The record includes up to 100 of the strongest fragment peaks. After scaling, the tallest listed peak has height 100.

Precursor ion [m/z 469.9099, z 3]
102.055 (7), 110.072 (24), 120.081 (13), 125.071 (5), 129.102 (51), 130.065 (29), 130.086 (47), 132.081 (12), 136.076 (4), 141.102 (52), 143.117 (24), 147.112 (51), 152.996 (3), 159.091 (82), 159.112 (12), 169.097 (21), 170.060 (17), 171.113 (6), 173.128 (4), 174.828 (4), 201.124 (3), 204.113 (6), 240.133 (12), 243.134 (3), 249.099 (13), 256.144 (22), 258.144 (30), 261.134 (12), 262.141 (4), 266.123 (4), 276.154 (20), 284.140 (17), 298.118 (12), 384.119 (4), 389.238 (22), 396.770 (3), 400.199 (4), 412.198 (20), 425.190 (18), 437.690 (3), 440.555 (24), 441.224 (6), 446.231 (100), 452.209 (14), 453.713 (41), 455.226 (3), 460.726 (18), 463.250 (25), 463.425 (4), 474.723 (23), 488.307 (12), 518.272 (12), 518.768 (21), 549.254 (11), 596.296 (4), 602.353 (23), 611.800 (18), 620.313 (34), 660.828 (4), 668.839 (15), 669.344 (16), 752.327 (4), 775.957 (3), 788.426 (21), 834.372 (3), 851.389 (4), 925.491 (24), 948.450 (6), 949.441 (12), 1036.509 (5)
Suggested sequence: APWQHWNVLEK, probability 99%
Modifications: none
Molecular formula: C67H94N18O16
Cleavages seen: 9 of 10
Species: Homo sapiens
Neutral mass: 1406.708 Da
Order not fixed by the main ion series: W3-Q4
Annotated peaks:
- 147.11: y1
- 276.15: y2
- 389.24: y3
- 488.31: y4
- 602.35: y5
- 788.43: y6
- 925.49: y7
- 463.25: y7^2
- 620.31: y9^2
- 668.84: y10^2
- 446.23: y10^3
- 169.10: b2
- 129.10: y1-H2O
- 130.09: y1-NH3
- 258.14: y2-H2O
- 1036.51: y8-NH3
- 518.27: y8-H2O^2
- 518.77: y8-NH3^2
- 611.80: y9-NH3^2
- 141.10: a2
- 243.13: int LE
- 256.14: int PW-CO
- 266.12: int QH
- 284.14: int PW
- 400.20: int WNV
- 412.20: int PWQ
- 549.25: int PWQH
- 102.06: Imm-E
- 110.07: Imm-H
- 159.09: Imm-W
- 669.34: y10^2 13C

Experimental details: Sampled organism(s): Homo sapiens. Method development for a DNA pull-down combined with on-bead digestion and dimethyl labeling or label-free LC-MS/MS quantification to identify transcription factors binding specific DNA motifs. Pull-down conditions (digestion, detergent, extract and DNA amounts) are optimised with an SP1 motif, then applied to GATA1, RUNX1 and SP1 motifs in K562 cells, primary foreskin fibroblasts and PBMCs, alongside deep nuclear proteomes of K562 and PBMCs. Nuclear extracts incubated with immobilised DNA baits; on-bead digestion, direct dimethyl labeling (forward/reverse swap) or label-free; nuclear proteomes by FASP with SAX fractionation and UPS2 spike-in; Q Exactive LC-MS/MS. The sample: material: peripheral blood mononuclear cell nuclear extract; treatment: none (nuclear proteome); extract: nuclear extract, FASP digest; method: label-free, SAX fractionation; fraction: SAX pH 6. Fragmentation = HCD.